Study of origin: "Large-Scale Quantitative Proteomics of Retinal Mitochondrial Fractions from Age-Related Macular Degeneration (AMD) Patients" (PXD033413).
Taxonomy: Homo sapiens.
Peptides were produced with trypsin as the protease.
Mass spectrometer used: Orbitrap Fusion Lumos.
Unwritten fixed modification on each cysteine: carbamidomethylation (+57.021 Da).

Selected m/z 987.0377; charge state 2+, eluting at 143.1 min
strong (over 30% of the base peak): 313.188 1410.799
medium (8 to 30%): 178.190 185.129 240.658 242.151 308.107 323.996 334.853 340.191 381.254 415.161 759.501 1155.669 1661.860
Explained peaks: 1155.669 y10; 1410.799 y13; 185.129 b2; 313.188 b3; 242.151 int LQ
Top candidate: ALQYSPSAGIPELLSWLK
Posterior probability: 60%
Not ruled out: something unlisted (confidence 40%)
Observed mass: 1972.061 Da